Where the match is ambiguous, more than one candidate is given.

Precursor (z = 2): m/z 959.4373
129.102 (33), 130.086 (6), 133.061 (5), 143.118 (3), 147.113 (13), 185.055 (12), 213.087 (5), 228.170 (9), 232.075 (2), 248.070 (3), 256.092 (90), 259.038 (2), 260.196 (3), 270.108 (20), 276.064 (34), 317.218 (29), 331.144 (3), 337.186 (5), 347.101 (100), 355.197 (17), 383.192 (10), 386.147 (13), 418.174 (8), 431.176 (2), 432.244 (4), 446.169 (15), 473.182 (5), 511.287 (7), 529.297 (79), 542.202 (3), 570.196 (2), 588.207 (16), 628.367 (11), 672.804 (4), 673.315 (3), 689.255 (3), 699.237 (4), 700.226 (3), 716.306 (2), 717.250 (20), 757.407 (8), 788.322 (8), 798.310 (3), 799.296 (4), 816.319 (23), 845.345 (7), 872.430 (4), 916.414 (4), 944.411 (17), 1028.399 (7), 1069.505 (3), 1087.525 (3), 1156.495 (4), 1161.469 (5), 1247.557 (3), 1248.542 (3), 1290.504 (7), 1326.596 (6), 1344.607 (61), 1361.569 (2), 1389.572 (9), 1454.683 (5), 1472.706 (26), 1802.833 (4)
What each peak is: 147.113 = y1 +K; 260.196 = y2 +I; 317.218 = y3 +G; 432.244 = y4 +D; 529.297 = y5 +P; 628.367 = y6 +V; 757.407 = y7 +E; 872.430 = y8 +D; 1087.525 = y10 +QS; 1247.557 = y11 +C[Carbamidomethyl]; 1344.607 = y12 +P; 672.804 = y12++; 1472.706 = y13 +K; 1802.833 = y16 +C[Carbamidomethyl]AV; 276.064 = b2 +DC[Carbamidomethyl]; 347.101 = b3 +A; 446.169 = b4 +V; 1161.469 = b10; 1290.504 = b11 +E; 1389.572 = b12 +V; 129.102 = y1-H2O; 130.086 = y1-NH3; 511.287 = y5-H2O; 1069.505 = y10-H2O; 1326.596 = y12-H2O; 1454.683 = y13-H2O; 248.070 = a2; 418.174 = a4; 213.087 = internal-PD; 228.170 = internal-VK; 232.075 = internal-C[Carbamidomethyl]A; 270.108 = internal-PDG; 331.144 = internal-C[Carbamidomethyl]AV; 383.192 = internal-PDGI; 386.147 = internal-PC[Carbamidomethyl]Q; 431.176 = internal-SDEV; 473.182 = internal-PC[Carbamidomethyl]QS; 588.207 = internal-PC[Carbamidomethyl]QSD; 717.250 = internal-PC[Carbamidomethyl]QSDE
First choice: DC[Carbamidomethyl]AVKPC[Carbamidomethyl]QSDEVPDGIK - 99%
Elemental formula: C78H128N22O30S2
Calculated mass: 1916.8608 Da
Mass error: -0.4 ppm
Share of listed intensity explained: 72%
Bonds covered: 15 of 16
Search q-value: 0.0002

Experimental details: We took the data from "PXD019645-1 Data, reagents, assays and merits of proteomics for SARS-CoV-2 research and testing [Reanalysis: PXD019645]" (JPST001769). The digesting enzyme was trypsin. Acquisition was done on Orbitrap Fusion Lumos.